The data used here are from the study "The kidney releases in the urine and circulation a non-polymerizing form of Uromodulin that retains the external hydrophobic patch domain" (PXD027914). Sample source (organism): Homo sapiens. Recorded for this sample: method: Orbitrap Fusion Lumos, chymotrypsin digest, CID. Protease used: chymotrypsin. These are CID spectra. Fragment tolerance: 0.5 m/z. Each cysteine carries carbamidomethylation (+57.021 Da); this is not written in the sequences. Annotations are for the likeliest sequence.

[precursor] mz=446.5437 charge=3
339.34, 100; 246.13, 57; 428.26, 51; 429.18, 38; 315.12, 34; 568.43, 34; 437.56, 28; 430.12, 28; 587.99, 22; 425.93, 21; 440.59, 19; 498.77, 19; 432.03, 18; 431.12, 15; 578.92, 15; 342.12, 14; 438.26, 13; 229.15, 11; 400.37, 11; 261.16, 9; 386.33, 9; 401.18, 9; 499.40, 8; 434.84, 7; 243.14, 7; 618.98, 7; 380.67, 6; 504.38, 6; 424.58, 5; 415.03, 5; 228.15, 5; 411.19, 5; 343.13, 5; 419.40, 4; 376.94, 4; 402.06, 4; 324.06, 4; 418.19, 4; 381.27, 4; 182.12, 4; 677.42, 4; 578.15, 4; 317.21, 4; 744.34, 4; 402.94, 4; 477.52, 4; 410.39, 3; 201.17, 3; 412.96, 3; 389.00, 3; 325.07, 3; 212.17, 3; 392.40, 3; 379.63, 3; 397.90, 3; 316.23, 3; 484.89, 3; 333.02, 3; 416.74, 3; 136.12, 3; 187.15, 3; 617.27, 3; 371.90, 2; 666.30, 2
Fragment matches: y9^2 (568.43), precursor-H2O^3 (440.59), b9^2 (498.77), b10^2 (578.92), y2 (342.12), b10^3 (386.33), y10^2 (618.98), y8^2 (504.38), y1 (182.12), y4 (578.15), imm(Y) (136.12)
What it could be:
1) TTKGKEDVHCY, probability 99%
Mods: only the fixed ones
Elemental formula: C56H88N16O20S
Calculated monoisotopic mass: 1336.6082 Da
Error: +0.8 ppm
Bonds covered: 6 of 10
Protein: Insulin-like growth factor-binding protein 3 (IGFBP3, P17936)
Location: 276-286
Stretches of unproven order: G4-D7, V8-H9